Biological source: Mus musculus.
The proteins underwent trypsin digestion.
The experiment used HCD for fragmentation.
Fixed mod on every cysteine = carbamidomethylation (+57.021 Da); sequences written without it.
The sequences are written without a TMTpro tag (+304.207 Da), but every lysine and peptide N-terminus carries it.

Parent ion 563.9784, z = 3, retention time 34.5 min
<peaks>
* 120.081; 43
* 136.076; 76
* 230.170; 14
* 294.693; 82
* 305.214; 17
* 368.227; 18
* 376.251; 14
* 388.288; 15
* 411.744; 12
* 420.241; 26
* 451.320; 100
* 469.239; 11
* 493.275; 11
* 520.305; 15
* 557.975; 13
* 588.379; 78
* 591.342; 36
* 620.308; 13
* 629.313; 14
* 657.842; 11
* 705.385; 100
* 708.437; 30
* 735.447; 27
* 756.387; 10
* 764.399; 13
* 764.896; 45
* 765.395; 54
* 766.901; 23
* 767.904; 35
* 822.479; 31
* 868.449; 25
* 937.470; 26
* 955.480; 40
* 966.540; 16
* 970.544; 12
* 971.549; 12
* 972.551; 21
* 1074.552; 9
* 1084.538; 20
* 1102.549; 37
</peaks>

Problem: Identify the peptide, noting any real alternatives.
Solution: ASGANYSFHK
ID confidence: very high, 99%

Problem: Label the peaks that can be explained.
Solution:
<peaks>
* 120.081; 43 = F immonium
* 136.076; 76 = Y immonium
* 230.170; 14 = none
* 294.693; 82 = y(2)^2+
* 305.214; 17 = cleaved tag
* 368.227; 18 = y(3)^2+
* 376.251; 14 = b(1)
* 388.288; 15 = none
* 411.744; 12 = y(4)^2+
* 420.241; 26 = none
* 451.320; 100 = y(1)
* 469.239; 11 = none
* 493.275; 11 = y(5)^2+
* 520.305; 15 = b(3)
* 557.975; 13 = p-H2O^3+
* 588.379; 78 = y(2)
* 591.342; 36 = b(4)
* 620.308; 13 = b(9)^2+
* 629.313; 14 = none
* 657.842; 11 = y(9)^2+
* 705.385; 100 = b(5)
* 708.437; 30 = none
* 735.447; 27 = y(3)
* 756.387; 10 = none
* 764.399; 13 = none
* 764.896; 45 = none
* 765.395; 54 = none
* 766.901; 23 = none
* 767.904; 35 = none
* 822.479; 31 = y(4)
* 868.449; 25 = b(6)
* 937.470; 26 = b(7)-H2O
* 955.480; 40 = b(7)
* 966.540; 16 = none
* 970.544; 12 = none
* 971.549; 12 = none
* 972.551; 21 = none
* 1074.552; 9 = a(8)
* 1084.538; 20 = b(8)-H2O
* 1102.549; 37 = b(8)
</peaks>

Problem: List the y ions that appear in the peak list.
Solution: y1, y2, y3, y4, y5 and y9.

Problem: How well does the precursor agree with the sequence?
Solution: The deviation from the calculated m/z of 563.9783 is +0.1 ppm.

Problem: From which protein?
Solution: Drebrin-like protein (Dbnl, Q62418), residues 135 to 144.

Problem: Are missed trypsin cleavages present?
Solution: Zero missed sites.